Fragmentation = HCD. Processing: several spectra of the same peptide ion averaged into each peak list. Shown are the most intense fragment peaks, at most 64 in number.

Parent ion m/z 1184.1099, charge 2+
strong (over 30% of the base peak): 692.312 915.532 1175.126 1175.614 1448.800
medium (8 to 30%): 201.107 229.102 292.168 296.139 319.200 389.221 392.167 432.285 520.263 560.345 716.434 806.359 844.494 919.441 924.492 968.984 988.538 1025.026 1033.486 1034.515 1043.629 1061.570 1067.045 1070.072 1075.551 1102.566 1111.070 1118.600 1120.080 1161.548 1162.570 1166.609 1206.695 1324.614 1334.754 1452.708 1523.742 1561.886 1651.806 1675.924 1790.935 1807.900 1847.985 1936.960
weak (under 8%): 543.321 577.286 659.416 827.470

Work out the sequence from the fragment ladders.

The precursor at m/z 1184.1099, charge 2+, has a neutral mass of 2366.205 Da.

y ladder (C-terminus first), start = water + proton (19.018):
y? 319.200: +300.182 = an unread stretch
y? 432.285: +113.085 = L/I
y? 560.345: +128.060 = Q
y? 659.416: +99.071 = V
y? 716.434: +57.018 = G
y? 844.494: +128.060 = Q
y? 915.532: +71.038 = A
y? 1043.629: +128.097 = K
y? 1206.695: +163.066 = Y
y? 1334.754: +128.059 = tentatively Q, or A + G, order unknown
y? 1448.800: +114.046 = N
y? 1561.886: +113.086 = L/I
y? 1675.924: +114.038 = N
y? 1847.985: +172.061 = tentatively D + G, order unknown
Subtract the last y ion from the whole peptide (MH+): 519.23 = an unread stretch

Take a proton (1.007) as the start and read the b series from the N-terminus:
b2 229.102: +228.095 = tentatively D + L/I, or E + V, or M + P, or N + N, order unknown
b3 392.167: +163.065 = Y
b4 520.263: +128.096 = K
b5 577.286: +57.023 = G
b6 692.312: +115.026 = D
b7 806.359: +114.047 = N
b8 919.441: +113.082 = L/I
b9 1033.486: +114.045 = N
b? 1161.548: +128.062 = tentatively Q, or A + G, order unknown
b? 1324.614: +163.066 = Y
b? 1452.708: +128.094 = K
b? 1523.742: +71.034 = A
b? 1651.806: +128.064 = Q
b? 1807.900: +156.094 = tentatively R, or G + V, order unknown

From these steps alone: [228.095 Da]YKGDNLN[128.062 Da]YKAQGVQL[300.182 Da]. L = Leu or Ile.

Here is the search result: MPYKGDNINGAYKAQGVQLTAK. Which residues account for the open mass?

MP weighs 228.093, for the gap of 228.095.
GA weighs 128.059, for the gap of 128.062.
TAK weighs 300.180, for the gap of 300.182.
Peptide mass: 2366.205 Da (calculated).

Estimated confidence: very high, 99%
Identified fragments:
m/z 1175.614: p-NH3++
m/z 1175.126: p-H2O++
m/z 1448.800: y14
m/z 915.532: y9
m/z 692.312: b6
m/z 1847.985: y18
m/z 988.538: y19++
m/z 919.441: b8
m/z 392.167: b3
m/z 716.434: y7
m/z 560.345: y5
m/z 1118.600: y21++
m/z 1675.924: y16
m/z 520.263: b4
m/z 1334.754: y13
m/z 319.200: y3
m/z 1070.072: y20++
m/z 1111.070: b21++
m/z 432.285: y4
m/z 1206.695: y11
m/z 1043.629: y10
m/z 1075.551: b20++
m/z 1161.548: b11
m/z 1033.486: b9
m/z 1807.900: b17
m/z 1025.026: b19++
m/z 1324.614: b12
m/z 1452.708: b13
m/z 1651.806: b15
m/z 389.221: int PYK
m/z 844.494: y8
m/z 292.168: int YK
m/z 1162.570: b11 M+1
m/z 806.359: b7
m/z 1561.886: y15
m/z 924.492: y18++
m/z 1523.742: b14
m/z 1067.045: b20-NH3++
m/z 229.102: b2
m/z 201.107: a2
m/z 577.286: b5
m/z 827.470: y8-NH3
m/z 543.321: y5-NH3
m/z 659.416: y6